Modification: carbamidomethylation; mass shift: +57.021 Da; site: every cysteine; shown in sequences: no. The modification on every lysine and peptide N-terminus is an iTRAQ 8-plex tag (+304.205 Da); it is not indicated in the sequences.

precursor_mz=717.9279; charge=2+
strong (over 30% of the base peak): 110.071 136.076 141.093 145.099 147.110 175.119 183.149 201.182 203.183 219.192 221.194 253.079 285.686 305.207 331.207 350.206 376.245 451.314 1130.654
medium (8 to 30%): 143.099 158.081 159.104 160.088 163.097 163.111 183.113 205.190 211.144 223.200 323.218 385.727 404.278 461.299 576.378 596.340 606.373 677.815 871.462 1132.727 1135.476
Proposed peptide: AYGFQIK
Confidence: uncertain
Close rivals: AYGFQLK - outside chance
The I/L forms fit the peaks equally well.
Observed mass: 1433.841 Da
Fragment ions for the leading candidate: 451.31 -> y1 +K; 376.25 -> b1 +A; 596.34 -> b3 +YG; 871.46 -> b5 +FQ; 136.08 -> immonium Y

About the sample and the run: The sample was sourced from Penaeus vannamei. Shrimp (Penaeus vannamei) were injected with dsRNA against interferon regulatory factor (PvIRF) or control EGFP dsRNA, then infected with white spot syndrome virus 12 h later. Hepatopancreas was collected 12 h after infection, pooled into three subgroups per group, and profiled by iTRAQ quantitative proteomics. Cleavage enzyme: trypsin. The data come from Q Exactive HF.